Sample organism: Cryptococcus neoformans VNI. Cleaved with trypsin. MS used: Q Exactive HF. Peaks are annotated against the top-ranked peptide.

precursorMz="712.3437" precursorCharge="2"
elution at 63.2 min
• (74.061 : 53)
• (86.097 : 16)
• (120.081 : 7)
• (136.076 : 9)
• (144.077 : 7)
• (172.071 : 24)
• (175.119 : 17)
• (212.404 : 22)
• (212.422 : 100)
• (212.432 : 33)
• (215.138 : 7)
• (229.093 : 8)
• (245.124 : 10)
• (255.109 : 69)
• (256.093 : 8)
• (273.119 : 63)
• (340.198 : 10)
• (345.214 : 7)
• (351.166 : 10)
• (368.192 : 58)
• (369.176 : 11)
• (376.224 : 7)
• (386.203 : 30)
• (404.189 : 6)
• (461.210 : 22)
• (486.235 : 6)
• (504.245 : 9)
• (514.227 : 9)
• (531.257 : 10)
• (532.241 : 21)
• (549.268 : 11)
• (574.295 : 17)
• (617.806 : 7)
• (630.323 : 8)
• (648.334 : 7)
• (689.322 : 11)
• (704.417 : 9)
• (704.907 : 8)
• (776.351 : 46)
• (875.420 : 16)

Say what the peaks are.
175.119 (y1) | 404.189 (y3) | 461.210 (y4) | 574.295 (y5) | 689.322 (y6) | 776.351 (y7) | 875.420 (y8) | 172.071 (b2) | 273.119 (b3) | 386.203 (b4) | 549.268 (b5) | 648.334 (b6) | 617.806 (y11-18^2+) | 255.109 (b3-18) | 256.093 (b3-17) | 368.192 (b4-18) | 369.176 (b4-17) | 531.257 (b5-18) | 532.241 (b5-17) | 630.323 (b6-18) | 144.077 (a2) | 245.124 (a3) | 215.138 (internal-TL) | 376.224 (internal-LYV) | 74.061 (Imm-T) | 86.097 (Imm-L/I) | 136.076 (Imm-Y)

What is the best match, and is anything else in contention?
NGTLYVSDLGNDR 99%

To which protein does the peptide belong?
Isomerase YbhE (CNAG_02655, J9VKT1), residues 165 to 177.

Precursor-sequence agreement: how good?
m/z (calc) = 712.3442; error = -0.8 ppm.

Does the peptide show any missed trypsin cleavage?
The peptide contains none.